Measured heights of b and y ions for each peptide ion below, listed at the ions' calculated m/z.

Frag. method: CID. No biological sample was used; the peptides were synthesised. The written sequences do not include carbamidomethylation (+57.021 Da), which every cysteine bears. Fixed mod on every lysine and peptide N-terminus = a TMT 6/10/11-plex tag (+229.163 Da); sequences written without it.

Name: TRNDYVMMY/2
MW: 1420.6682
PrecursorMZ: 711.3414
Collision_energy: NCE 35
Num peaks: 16
313.122 6 y(2)
358.698 34 b(4)²⁺
440.230 14 b(5)²⁺
444.162 3 y(3)
487.319 2 b(2)
489.764 28 b(6)²⁺
546.236 5 y(8)²⁺
555.284 100 b(7)²⁺
601.362 1 b(3)
620.804 89 b(8)²⁺
716.389 12 b(4)
879.452 7 b(5)
978.521 21 b(6)
1091.465 1 y(8)
1109.561 28 b(7)
1240.602 4 b(8)

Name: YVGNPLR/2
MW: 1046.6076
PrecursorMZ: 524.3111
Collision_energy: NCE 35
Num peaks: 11
175.119 25 y(1)
385.256 8 y(3)
393.234 27 b(1)
492.302 21 b(2)
499.299 4 y(4)
549.323 11 b(3)
556.320 19 y(5)
655.389 33 y(6)
663.366 100 b(4)
760.419 9 b(5)
873.503 43 b(6)

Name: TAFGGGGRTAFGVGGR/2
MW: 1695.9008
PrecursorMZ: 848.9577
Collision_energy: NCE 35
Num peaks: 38
289.162 3 y(3)
331.218 17 b(1)
388.230 8 y(4)
402.255 14 b(2)
445.252 8 y(5)
467.259 6 b(8)²⁺
489.267 3 y(10)²⁺
517.778 3 y(11)²⁺
546.289 8 y(12)²⁺
549.323 19 b(3)
553.301 6 b(10)²⁺
574.800 14 y(13)²⁺
592.320 14 y(6)
606.345 17 b(4)
626.835 11 b(11)²⁺
648.334 14 y(14)²⁺
655.346 11 b(12)²⁺
663.366 36 b(5)
683.852 28 y(15)²⁺
704.880 28 b(13)²⁺
720.388 17 b(6)
733.391 17 b(14)²⁺
761.902 100 b(15)²⁺
764.405 39 y(8)
777.409 17 b(7)
920.506 6 y(9)
933.510 19 b(8)
977.528 3 y(10)
1034.558 11 b(9)
1091.570 6 y(12)
1105.595 11 b(10)
1148.592 14 y(13)
1252.664 8 b(11)
1295.660 6 y(14)
1309.685 8 b(12)
1366.698 6 y(15)
1408.753 14 b(13)
1522.796 36 b(15)

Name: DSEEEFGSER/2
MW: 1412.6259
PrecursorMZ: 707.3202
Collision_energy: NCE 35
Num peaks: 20
304.162 4 y(2)
345.197 27 b(1)
391.194 3 y(3)
427.188 2 y(7)²⁺
432.229 24 b(2)
448.215 7 y(4)
491.709 2 y(8)²⁺
535.225 4 y(9)²⁺
561.272 40 b(3)
595.283 80 y(5)
690.314 81 b(4)
724.326 37 y(6)
819.357 100 b(5)
853.369 30 y(7)
966.425 32 b(6)
982.411 23 y(8)
1023.447 21 b(7)
1069.443 41 y(9)
1110.479 14 b(8)
1239.521 37 b(9)

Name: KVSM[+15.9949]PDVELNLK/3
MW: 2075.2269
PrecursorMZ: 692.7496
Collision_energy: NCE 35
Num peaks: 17
376.276 43 y(1)
387.268 14 b(3)²⁺
460.786 29 b(4)²⁺
489.360 43 y(2)
566.825 100 b(6)²⁺
603.403 71 y(3)
616.360 43 b(7)²⁺
680.881 100 b(8)²⁺
686.497 14 b(2)
716.487 57 y(4)
737.423 57 b(9)²⁺
794.444 57 b(10)²⁺
845.529 43 y(5)
850.987 43 b(11)²⁺
920.564 14 b(4)
944.598 71 y(6)
1156.677 14 y(8)

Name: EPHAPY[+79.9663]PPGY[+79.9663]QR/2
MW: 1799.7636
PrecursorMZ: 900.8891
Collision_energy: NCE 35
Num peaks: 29
303.178 2 y(2)
359.213 53 b(1)
456.266 2 b(2)
502.726 1 b(6)²⁺
546.207 5 y(3)
551.252 2 b(7)²⁺
569.212 2 y(8)²⁺
593.324 38 b(3)
603.229 4 y(4)
604.730 2 y(9)²⁺
628.289 2 b(9)²⁺
664.362 100 b(4)
673.260 4 y(10)²⁺
700.281 7 y(5)
721.786 8 y(11)²⁺
749.804 2 b(10)²⁺
761.414 5 b(5)
797.334 76 y(6)
813.833 8 b(11)²⁺
1004.444 41 b(6)
1040.364 20 y(7)
1101.497 2 b(7)
1137.417 76 y(8)
1208.454 21 y(9)
1255.571 3 b(9)
1345.513 15 y(10)
1442.565 45 y(11)
1498.601 4 b(10)
1626.659 4 b(11)

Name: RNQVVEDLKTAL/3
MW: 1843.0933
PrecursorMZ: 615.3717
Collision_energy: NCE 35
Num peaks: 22
250.661 2 b(2)²⁺
314.690 3 b(3)²⁺
364.224 8 b(4)²⁺
386.271 3 b(1)
413.758 10 b(5)²⁺
478.280 24 b(6)²⁺
500.314 5 b(2)
535.793 100 b(7)²⁺
592.335 10 b(8)²⁺
608.871 5 y(9)²⁺
661.445 11 y(4)
727.441 3 b(4)
770.964 21 b(9)²⁺
774.529 29 y(5)
821.488 3 b(10)²⁺
826.510 5 b(5)
857.007 2 b(11)²⁺
889.556 13 y(6)
955.552 2 b(6)
1018.598 6 y(7)
1070.579 5 b(7)
1117.667 3 y(8)

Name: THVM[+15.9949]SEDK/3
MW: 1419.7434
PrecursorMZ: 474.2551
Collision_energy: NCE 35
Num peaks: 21
188.642 1 y(1)²⁺
234.642 12 b(2)²⁺
246.155 2 y(2)²⁺
284.176 41 b(3)²⁺
310.676 1 y(3)²⁺
331.218 8 b(1)
354.192 3 y(4)²⁺
357.694 100 b(4)²⁺
376.276 46 y(1)
401.210 16 b(5)²⁺
427.710 35 y(5)²⁺
465.731 63 b(6)²⁺
491.303 69 y(2)
523.245 24 b(7)²⁺
545.774 3 y(7)²⁺
567.345 49 b(3)
620.345 29 y(3)
707.377 83 y(4)
714.381 3 b(4)
801.413 1 b(5)
854.413 8 y(5)

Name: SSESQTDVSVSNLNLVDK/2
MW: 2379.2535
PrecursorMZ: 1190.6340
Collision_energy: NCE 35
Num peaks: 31
376.276 28 y(1)
404.234 2 b(2)
491.303 13 y(2)
533.277 14 b(3)
590.371 11 y(3)
620.309 5 b(4)
703.455 8 y(4)
748.367 14 b(5)
817.498 12 y(5)
849.415 9 b(6)
930.582 9 y(6)
964.442 100 b(7)
1044.625 11 y(7)
1063.510 26 b(8)
1131.657 37 y(8)
1150.542 16 b(9)
1230.725 9 y(9)
1249.611 18 b(10)
1317.758 28 y(10)
1336.643 6 b(11)
1416.826 53 y(11)
1450.686 7 b(12)
1531.853 10 y(12)
1563.770 7 b(13)
1632.901 9 y(13)
1677.813 8 b(14)
1760.959 2 y(14)
1790.897 7 b(15)
1847.991 7 y(15)
1889.965 8 b(16)
1977.034 1 y(16)

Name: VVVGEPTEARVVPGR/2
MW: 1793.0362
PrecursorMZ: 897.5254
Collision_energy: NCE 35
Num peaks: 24
329.239 60 b(1)
377.738 16 y(7)²⁺
428.307 52 b(2)
527.375 36 b(3)
541.309 16 y(10)²⁺
584.397 20 b(4)
605.831 8 y(11)²⁺
634.364 40 b(10)²⁺
683.431 16 y(6)
713.440 100 b(5)
733.410 40 y(14)²⁺
754.468 76 y(7)
810.492 56 b(6)
883.511 16 y(8)
911.540 8 b(7)
1040.583 44 b(8)
1081.611 100 y(10)
1111.620 20 b(9)
1210.654 16 y(11)
1267.721 88 b(10)
1366.789 24 b(11)
1465.858 64 b(12)
1562.910 4 b(13)
1619.932 28 b(14)